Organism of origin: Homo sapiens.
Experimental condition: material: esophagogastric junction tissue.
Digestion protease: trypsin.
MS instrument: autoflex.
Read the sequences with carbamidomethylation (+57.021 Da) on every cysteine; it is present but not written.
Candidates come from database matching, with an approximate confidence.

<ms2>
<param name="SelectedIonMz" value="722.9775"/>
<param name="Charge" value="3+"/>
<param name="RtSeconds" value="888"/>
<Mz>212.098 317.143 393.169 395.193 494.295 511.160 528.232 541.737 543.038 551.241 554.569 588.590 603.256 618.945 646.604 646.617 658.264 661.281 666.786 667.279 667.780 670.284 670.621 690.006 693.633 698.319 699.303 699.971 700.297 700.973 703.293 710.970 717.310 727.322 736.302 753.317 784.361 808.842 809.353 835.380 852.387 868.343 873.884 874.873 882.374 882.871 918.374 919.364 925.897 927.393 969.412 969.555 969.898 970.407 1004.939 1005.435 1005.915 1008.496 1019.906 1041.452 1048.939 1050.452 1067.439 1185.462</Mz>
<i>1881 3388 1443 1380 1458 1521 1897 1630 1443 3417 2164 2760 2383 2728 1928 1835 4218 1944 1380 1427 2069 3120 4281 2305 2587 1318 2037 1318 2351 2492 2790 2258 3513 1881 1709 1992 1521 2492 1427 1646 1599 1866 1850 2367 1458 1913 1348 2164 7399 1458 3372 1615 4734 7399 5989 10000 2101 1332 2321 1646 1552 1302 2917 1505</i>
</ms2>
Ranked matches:
1. ASASSFFHQHGCSTNDTNAK (prob. 0.99)
Formula: C89H131N29O33S
Calculated monoisotopic mass: 2165.9185 Da
Matched intensity: 40%
Backbone bonds with an ion: 11 of 19
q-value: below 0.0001
Protein: ADP-ribosylation factor GTPase-activating protein 3 (ARFGAP3, Q9NP61)
Location: 85-104
Protein's organism: Homo sapiens
Observed mass: 2165.911 Da
Specificity: one end was not made by the enzyme
Residues whose order the peaks leave open: Q9-H10, G11-T14, N15-T17, N18-K20
What each peak is: 317.143 is b4; 541.737 is b10-18^2+; 551.241 is b6; 658.264 is y12-17^2+; 666.786 is y12^2+; 698.319 is b7; 699.303 is y19^3+; 717.310 is precursor-17^3+; 753.317 is b14^2+; 808.842 is y14^2+; 835.380 is b8; 873.884 is y15-17^2+; 882.374 is y15^2+; 882.871 is y15^2+ isotope; 918.374 is b17^2+; 925.897 is y16^2+; 969.412 is y17^2+; 1004.939 is y18^2+; 1005.435 is y18^2+ isotope; 1067.439 is y10